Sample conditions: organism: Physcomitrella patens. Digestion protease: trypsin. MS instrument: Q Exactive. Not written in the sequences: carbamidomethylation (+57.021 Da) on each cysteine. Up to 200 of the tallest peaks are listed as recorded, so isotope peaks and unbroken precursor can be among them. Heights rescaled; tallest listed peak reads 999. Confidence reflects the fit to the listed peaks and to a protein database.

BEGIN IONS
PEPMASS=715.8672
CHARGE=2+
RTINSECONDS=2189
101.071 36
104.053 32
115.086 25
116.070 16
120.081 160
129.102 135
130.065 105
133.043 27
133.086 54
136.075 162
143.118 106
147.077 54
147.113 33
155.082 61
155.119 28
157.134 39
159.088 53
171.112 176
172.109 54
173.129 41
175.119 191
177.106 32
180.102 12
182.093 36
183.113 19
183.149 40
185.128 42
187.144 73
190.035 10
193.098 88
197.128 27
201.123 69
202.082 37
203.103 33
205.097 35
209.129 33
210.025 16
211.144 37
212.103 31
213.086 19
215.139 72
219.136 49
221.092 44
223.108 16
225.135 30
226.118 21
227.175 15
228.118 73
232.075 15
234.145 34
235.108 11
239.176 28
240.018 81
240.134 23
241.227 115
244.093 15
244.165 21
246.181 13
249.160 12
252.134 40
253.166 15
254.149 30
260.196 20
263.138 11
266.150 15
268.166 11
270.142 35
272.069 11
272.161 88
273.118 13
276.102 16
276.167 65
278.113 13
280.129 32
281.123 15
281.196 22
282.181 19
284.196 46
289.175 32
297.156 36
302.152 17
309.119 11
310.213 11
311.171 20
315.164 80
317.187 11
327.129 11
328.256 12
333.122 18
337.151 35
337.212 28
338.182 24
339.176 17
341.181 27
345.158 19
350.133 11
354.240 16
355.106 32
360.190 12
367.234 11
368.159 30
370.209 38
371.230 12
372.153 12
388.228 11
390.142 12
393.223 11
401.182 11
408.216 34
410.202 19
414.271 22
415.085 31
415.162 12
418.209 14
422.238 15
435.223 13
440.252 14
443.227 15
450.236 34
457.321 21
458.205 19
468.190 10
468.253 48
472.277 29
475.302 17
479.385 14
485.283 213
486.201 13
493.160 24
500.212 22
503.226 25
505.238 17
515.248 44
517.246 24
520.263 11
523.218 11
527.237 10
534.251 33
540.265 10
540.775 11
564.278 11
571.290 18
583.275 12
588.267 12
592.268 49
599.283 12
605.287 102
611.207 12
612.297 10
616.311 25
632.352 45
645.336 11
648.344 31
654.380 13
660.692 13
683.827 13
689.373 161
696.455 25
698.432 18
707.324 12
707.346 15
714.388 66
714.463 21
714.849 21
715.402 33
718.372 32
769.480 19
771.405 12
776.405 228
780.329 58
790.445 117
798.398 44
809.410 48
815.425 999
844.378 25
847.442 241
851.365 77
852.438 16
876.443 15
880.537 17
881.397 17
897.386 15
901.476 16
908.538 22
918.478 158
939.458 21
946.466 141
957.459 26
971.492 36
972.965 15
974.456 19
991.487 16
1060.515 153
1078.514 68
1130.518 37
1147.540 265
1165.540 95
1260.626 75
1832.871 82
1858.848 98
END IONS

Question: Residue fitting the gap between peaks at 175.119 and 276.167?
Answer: Observed difference: 101.048. Matching residue: threonine (T). Residue mass: 101.048.

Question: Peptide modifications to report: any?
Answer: Nope.

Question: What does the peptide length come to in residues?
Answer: 13 residues.

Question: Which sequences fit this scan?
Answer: VALSNMPIAEETR
How sure: firm, 99%

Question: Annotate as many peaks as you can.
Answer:
m/z 175.119: y1 +R
m/z 276.167: y2 +T
m/z 534.251: y4 +EE
m/z 605.287: y5 +A
m/z 718.372: y6 +I
m/z 815.425: y7 +P
m/z 408.216: y7^2+
m/z 946.466: y8 +M
m/z 1060.515: y9 +N
m/z 1147.540: y10 +S
m/z 1260.626: y11 +L
m/z 171.112: b2 +VA
m/z 284.196: b3 +L
m/z 371.230: b4 +S
m/z 616.311: b6 +NM
m/z 588.267: y5-NH3
m/z 798.398: y7-NH3
m/z 1130.518: y10-NH3
m/z 599.283: b6-NH3
m/z 143.118: a2
m/z 254.149: internal ALS-H2O
m/z 272.161: internal ALS
m/z 282.181: internal PIA
m/z 297.156: internal LSN-H2O
m/z 315.164: internal LSN
m/z 333.122: internal SNM
m/z 540.265: internal PIAEE
m/z 104.053: imm M

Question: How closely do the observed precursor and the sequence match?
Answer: Theory gives m/z 715.8690; the error is then -2.6 ppm.

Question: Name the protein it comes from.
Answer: Aminopeptidase (LOC112296078, A9TQY2, Physcomitrium patens), residues 201 to 213.